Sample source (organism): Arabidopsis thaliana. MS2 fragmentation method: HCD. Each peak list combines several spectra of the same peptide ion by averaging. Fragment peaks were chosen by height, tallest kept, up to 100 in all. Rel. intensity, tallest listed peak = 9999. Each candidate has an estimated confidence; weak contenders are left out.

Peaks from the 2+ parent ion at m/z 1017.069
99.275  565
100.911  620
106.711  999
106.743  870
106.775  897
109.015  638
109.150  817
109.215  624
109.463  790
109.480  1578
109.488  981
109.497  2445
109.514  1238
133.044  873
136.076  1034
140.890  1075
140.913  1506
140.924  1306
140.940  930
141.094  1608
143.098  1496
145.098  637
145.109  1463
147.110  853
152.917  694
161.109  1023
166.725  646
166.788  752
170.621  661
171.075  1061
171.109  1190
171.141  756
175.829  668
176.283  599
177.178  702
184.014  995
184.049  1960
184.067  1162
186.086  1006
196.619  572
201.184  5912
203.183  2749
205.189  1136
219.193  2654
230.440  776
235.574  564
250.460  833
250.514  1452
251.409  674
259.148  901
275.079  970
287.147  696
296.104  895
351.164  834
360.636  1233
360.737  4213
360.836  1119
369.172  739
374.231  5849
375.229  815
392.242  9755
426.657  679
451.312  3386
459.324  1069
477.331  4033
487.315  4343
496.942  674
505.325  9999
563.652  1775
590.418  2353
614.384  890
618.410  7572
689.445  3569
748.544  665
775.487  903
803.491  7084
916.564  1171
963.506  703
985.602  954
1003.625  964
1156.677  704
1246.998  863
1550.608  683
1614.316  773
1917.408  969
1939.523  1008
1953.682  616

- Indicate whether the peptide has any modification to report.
  Affirmative: an iTRAQ 8-plex tag on the N-terminus, carbamidomethylation on C11 and an iTRAQ 8-plex tag on K13.

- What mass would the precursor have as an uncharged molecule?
  2032.123 Da, obtained as 2 × (m/z − 1.00728).

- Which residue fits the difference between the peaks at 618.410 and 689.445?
  A difference of 71.035 is observed; it matches alanine (A), residue mass 71.037.

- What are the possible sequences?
  - [+304.2054]-SLIANLSAANC[+57.0215]YK[+304.2054] | 0.99

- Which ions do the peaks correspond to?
  immonium C(cam) = 133.044; immonium Y = 136.076; b1 = 392.242; y1 = 451.312; a2 = 477.331; b2-H2O = 487.315; b2 = 505.325; a3 = 590.418; y2 = 614.384; b3 = 618.410; b4 = 689.445; a5 = 775.487; b5 = 803.491; b6 = 916.564; b7-H2O = 985.602; b7 = 1003.625

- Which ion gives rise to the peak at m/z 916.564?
  The identity of the m/z 916.564 peak is b6: the first 6 residues (SLIANL), charge 1+.

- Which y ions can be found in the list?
  y1 and y2.

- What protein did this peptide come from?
  Adenosine kinase 1 (ADK1, Q9SF85), residues 133 to 145; number of other genes with the same peptide: 1.

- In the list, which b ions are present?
  b1, b2, b3, b4, b5, b6 and b7.